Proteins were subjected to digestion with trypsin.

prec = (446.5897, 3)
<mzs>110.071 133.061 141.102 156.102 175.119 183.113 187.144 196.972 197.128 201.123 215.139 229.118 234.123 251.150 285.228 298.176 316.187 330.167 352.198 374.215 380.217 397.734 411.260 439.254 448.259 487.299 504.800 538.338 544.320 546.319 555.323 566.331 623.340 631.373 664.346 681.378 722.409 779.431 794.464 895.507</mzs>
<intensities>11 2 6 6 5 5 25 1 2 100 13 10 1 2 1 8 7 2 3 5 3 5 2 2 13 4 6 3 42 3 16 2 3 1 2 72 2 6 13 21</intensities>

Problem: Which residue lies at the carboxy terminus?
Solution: It is arginine (R).

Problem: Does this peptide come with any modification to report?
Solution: Negative.

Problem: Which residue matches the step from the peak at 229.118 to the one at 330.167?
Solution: That is a gap of 101.049, so it matches threonine (T) (residue mass 101.048).

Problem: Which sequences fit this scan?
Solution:
* DITLTLHGLAQR | near certain, 99%

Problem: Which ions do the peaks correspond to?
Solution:
- imm(H), 110.071
- y1, 175.119
- int(IT-CO), 187.144
- int(IT-H2O), 197.128
- a2, 201.123
- int(IT), 215.139
- b2, 229.118
- int(LH), 251.150
- int(TLT-H2O), 298.176
- int(TLT), 316.187
- b3, 330.167
- int(TLH), 352.198
- y3, 374.215
- y7++, 397.734
- y8-H2O++, 439.254
- y8++, 448.259
- y4, 487.299
- y9++, 504.800
- y5, 544.320
- y10-H2O++, 546.319
- y10++, 555.323
- y6-NH3, 664.346
- y6, 681.378
- y7, 794.464
- y8, 895.507